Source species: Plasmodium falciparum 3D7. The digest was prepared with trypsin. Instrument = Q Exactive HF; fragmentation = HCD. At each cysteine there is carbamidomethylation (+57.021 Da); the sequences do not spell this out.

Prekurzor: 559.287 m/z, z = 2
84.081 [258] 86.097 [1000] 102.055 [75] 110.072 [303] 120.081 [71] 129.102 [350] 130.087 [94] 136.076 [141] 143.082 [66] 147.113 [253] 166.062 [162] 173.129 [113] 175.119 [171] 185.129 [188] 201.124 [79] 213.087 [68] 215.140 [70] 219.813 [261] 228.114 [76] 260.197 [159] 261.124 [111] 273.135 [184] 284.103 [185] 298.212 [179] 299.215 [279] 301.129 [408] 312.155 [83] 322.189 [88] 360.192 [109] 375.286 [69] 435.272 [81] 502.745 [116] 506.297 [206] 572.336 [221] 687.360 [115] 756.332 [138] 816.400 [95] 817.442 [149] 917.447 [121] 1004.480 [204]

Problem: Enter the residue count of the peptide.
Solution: 9 amino acid residues.

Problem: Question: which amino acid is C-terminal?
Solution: Arginine, symbol R.

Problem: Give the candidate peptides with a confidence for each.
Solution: {"ISTEDHIFR": "almost certain, 99%"}

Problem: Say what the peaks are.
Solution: 86.097 [immonium L/I], 102.055 [immonium E], 110.072 [immonium H], 120.081 [immonium F], 173.129 [a2+], 175.119 [y1+], 201.124 [b2+], 322.189 [y2+], 435.272 [y3+], 502.745 [y8++], 572.336 [y4+], 687.360 [y5+], 816.400 [y6+], 917.447 [y7+], 1004.480 [y8+]

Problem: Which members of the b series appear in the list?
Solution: b2.

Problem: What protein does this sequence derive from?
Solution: Vacuolar protein sorting-associated protein 46, putative (PF3D7_0906100, Q8I388), residues 5 to 13.

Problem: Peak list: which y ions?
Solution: y1, y2, y3, y4, y5, y6, y7 and y8.

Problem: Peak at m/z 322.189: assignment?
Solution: m/z 322.189 = y2+; the last 2 residues (FR), charge 1+.